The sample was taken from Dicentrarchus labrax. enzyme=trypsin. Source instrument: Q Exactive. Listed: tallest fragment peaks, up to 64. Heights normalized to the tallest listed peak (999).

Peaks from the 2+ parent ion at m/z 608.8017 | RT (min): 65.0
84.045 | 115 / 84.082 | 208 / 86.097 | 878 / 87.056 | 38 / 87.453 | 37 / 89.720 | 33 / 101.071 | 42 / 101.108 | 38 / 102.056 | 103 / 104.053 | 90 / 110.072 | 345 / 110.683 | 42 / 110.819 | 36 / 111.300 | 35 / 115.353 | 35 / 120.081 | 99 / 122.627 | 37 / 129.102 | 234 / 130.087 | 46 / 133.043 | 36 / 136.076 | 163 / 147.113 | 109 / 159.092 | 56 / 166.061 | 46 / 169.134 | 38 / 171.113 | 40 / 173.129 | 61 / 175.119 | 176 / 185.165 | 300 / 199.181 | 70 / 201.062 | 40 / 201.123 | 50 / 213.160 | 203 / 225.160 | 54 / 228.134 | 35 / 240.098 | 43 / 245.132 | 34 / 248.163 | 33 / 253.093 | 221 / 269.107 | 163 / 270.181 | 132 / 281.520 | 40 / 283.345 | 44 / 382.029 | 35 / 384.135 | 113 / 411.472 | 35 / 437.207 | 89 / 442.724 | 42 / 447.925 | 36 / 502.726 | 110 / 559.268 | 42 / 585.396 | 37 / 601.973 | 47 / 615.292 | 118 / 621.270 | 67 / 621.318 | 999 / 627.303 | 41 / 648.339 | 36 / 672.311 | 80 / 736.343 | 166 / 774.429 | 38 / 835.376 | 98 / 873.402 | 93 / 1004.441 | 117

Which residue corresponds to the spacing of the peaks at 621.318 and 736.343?
Observed 115.025, residue mass 115.027, matched to aspartate (D).

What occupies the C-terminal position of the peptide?
Arginine, i.e. R.

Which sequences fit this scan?
VIMHDPFAMR (0.99)

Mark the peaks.
imm L/I	86.097
imm M	104.053
imm H	110.072
imm F	120.081
y1	175.119
a2	185.165
b2	213.160
int(IM)	245.132
int(HD)	253.093
int(MH)	269.107
int(MHD)	384.135
y7^2+	437.207
y8^2+	502.726
y9^2+	559.268
y5	621.318
y6	736.343
y7	873.402
y8	1004.441

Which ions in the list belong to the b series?
b2.